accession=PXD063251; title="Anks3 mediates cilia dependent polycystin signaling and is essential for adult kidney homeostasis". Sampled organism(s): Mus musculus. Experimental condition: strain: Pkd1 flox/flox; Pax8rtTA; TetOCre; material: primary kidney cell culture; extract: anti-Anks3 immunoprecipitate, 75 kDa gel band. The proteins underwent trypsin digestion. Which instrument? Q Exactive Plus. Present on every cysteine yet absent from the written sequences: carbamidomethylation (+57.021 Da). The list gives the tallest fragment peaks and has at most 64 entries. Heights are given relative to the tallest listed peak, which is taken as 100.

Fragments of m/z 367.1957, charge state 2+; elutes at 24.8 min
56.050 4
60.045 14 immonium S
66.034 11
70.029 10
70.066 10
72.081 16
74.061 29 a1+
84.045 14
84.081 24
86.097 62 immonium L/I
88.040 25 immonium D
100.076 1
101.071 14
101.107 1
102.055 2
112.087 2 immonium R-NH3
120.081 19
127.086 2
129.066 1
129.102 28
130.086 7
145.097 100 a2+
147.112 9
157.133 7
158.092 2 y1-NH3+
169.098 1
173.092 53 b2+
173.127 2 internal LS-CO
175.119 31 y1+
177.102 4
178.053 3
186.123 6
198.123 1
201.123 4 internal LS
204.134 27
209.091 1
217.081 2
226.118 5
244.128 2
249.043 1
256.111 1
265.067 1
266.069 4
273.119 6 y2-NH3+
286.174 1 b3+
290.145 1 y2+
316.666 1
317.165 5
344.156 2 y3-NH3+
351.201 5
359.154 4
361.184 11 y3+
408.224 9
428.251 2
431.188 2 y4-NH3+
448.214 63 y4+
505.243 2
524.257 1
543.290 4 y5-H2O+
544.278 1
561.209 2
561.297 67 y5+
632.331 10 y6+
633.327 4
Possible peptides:
* TALSADR | 0.99
Modifications: none
Molecular formula: C29H52N10O12
Calculated mass: 732.3766 Da
Precursor error: +0.3 ppm
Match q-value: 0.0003
Precursor neutral mass: 732.377 Da
Order not shown by the fragments: none